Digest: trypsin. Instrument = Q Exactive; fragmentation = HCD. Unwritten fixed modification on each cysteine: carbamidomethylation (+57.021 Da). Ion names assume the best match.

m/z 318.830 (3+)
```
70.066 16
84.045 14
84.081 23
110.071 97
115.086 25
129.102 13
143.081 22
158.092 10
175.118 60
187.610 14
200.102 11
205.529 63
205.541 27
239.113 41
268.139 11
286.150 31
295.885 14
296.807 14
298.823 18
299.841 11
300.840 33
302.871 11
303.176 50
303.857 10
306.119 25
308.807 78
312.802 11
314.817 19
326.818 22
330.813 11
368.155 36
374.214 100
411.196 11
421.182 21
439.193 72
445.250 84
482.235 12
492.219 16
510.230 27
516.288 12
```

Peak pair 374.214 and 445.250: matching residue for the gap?
Delta = 71.036; match: alanine (A) (residue mass 71.037).

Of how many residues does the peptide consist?
The peptide has 9 residues.

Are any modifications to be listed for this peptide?
No, none.

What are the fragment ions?
y1 +R (175.118); y2 +Q (303.176); y3 +A (374.214); y3(2+) (187.610); y4 +A (445.250); y5 +A (516.288); b2 +HT (239.113); b3 +E (368.155); b4 +A (439.193); b5 +A (510.230); y1-17 (158.092); y2-17 (286.150); b4-18 (421.182); b5-18 (492.219); a4 (411.196); a5 (482.235); int AA-28 (115.086); int AA (143.081); int AQ (200.102); imm. E-18 (84.045); imm. H (110.071)

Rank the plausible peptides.
HTEAAAAQR, confident